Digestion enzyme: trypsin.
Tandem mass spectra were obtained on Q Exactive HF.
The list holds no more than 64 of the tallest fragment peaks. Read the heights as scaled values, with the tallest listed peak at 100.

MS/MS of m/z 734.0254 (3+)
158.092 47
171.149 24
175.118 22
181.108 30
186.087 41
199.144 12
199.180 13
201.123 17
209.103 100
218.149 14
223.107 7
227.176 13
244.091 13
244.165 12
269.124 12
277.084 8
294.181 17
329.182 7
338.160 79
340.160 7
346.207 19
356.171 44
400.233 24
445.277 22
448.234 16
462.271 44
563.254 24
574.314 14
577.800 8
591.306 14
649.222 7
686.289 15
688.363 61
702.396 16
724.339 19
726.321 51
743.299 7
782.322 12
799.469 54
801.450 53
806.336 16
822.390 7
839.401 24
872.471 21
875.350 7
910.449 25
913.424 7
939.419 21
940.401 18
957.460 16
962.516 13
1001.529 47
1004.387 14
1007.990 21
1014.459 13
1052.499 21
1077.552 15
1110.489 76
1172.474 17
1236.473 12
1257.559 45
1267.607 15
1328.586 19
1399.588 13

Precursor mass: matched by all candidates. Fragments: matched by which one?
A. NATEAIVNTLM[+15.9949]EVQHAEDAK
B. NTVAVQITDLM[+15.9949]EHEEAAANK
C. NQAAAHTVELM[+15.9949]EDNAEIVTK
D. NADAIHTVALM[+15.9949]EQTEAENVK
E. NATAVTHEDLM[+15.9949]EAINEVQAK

Candidate E: NATAVTHEDLM[+15.9949]EAINEVQAK. b and y ions with a match: 4 for A, 0 for B, 0 for C, 2 for D and 14 for E.

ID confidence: very strong
Identified fragments: a2+ at 158.092, b2+ at 186.087, y2-NH3+ at 201.123, y2+ at 218.149, b3-H2O+ at 269.124, y3-NH3+ at 329.182, b4-H2O+ at 340.160, y3+ at 346.207, y4+ at 445.277, y5+ at 574.314, y6+ at 688.363, y7+ at 801.450, y8+ at 872.471, y16-NH3++ at 913.424, b9+ at 939.419, y17++ at 957.460, y9+ at 1001.529, y18++ at 1007.990, b10+ at 1052.499, b12+ at 1328.586
Probably co-isolated: HAFPC[+57.0215]FDEPAFK, 2+, precursor 733.33. Ions: b2+ at 209.103, y2+ at 294.181, b3+ at 356.171, y4+ at 462.271, b7+ at 875.350, b8+ at 1004.387, y9+ at 1110.489, b10+ at 1172.474, y10+ at 1257.559